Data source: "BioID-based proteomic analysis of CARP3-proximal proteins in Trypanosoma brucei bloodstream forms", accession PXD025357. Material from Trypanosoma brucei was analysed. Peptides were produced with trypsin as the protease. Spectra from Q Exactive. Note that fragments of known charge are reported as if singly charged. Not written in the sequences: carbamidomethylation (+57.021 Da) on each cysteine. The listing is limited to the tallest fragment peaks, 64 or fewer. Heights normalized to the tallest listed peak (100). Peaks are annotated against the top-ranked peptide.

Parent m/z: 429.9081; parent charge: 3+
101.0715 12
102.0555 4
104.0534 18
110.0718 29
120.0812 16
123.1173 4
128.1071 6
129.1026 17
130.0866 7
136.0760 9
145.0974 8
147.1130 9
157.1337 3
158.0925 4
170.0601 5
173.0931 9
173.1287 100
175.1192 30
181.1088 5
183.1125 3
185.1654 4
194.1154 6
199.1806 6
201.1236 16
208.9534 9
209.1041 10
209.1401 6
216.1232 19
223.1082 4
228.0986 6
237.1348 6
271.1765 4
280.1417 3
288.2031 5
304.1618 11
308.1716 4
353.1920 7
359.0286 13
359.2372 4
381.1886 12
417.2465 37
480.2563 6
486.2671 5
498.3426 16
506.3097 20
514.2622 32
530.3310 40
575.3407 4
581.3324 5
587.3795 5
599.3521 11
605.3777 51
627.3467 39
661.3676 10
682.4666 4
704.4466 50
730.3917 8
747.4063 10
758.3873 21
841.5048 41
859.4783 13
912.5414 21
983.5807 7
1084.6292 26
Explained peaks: y1 +R at 175.1192, y2 +E at 304.1618, y3 +L at 417.2465, y4 +L at 530.3310, y5 +M at 661.3676, b4 at 514.2622, b5 +L at 627.3467, b6 +M at 758.3873, y1-NH3 at 158.0925, a4 at 486.2671, a5 at 599.3521, a6 at 730.3917, immonium E at 102.0555, immonium M at 104.0534
Proposed peptides: {"VREELMLLER": 0.99}
PTMs: none
Molecular formula: C55H98N16O17S
Calculated monoisotopic mass: 1286.7017 Da
Precursor error: +0.6 ppm
Backbone bonds with an ion: 6 of 9
From protein: CHAT domain-containing protein (Tb10.70.5860, Q38C46)
Position in protein: 294-303